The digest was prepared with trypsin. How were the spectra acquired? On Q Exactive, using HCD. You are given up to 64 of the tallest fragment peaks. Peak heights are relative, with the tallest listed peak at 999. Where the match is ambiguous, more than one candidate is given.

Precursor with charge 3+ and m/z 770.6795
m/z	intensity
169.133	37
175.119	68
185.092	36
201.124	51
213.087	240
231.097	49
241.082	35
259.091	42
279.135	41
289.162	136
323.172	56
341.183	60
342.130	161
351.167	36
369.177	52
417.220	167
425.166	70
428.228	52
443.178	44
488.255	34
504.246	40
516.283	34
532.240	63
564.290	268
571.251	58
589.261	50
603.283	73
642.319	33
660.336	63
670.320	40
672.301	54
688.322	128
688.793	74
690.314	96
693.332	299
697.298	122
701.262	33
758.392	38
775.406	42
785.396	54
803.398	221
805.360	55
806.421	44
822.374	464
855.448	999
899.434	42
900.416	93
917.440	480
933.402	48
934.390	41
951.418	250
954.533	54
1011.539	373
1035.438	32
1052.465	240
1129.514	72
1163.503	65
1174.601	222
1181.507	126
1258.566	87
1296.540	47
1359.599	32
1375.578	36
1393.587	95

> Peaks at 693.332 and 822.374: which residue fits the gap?
The difference is 129.042, which corresponds to glutamate (E), residue mass 129.043.

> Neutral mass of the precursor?
2309.017 Da = 3 × (m/z − 1.00728).

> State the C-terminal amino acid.
That is arginine (R).

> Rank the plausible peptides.
KMDLDSINPDETEEEFQNR
Reliability: near certain, 99%

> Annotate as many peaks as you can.
175.119 y1 | 289.162 y2 | 417.220 y3 | 564.290 y4 | 693.332 y5 | 822.374 y6 | 951.418 y7 | 1052.465 y8 | 1181.507 y9 | 1296.540 y10 | 1393.587 y11 | 697.298 y11^2 | 488.255 b4 | 603.283 b5 | 690.314 b6 | 803.398 b7 | 917.440 b8 | 1129.514 b10 | 1258.566 b11 | 1359.599 b12 | 933.402 y7-H2O | 934.390 y7-NH3 | 1035.438 y8-NH3 | 1163.503 y9-H2O | 1375.578 y11-H2O | 672.301 b6-H2O | 899.434 b8-H2O | 900.416 b8-NH3 | 775.406 a7 | 185.092 int PD-CO | 201.124 int SI | 213.087 int PD | 231.097 int ET | 241.082 int EE-H2O | 259.091 int EE | 342.130 int PDE | 443.178 int PDET | 701.262 int PDETEE

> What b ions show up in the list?
b4, b5, b6, b7, b8, b10, b11 and b12.

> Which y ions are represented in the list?
y1, y2, y3, y4, y5, y6, y7, y8, y9, y10 and y11.

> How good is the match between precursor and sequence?
The m/z calculates to 770.6779, so the error is +2.1 ppm.

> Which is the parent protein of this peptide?
5'-3' exoribonuclease 1 (XRN1, P22147), residues 456 to 474.